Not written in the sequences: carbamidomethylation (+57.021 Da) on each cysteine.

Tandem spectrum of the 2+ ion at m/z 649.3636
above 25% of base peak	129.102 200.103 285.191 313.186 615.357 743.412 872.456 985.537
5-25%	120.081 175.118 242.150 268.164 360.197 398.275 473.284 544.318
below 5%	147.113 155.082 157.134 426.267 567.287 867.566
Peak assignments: {"y1": 175.118, "y4": 360.197, "y5": 473.284, "y6": 544.318, "y7": 615.357, "y8": 743.412, "y9": 872.456, "y10": 985.537, "b3": 200.103, "b4": 313.186, "b5": 426.267, "a4": 285.191, "a5": 398.275, "internal-GAL": 242.150}
Possible peptides:
- AGALLEQAALGGAR (tentative)
- AGALLEQAAIGGAR (tentative)
Measured neutral mass: 1296.713 Da

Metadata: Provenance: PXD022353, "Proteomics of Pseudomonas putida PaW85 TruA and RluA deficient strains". Sample organism: Pseudomonas putida KT2440. Conditions of this sample: strain: PaW85 (KT2440 isogenic); material: whole cells; genotype: wild type; medium: M9 glucose + casamino acids; time: mid-log phase. Proteins were digested with trypsin. The peptides were measured on LTQ Orbitrap XL.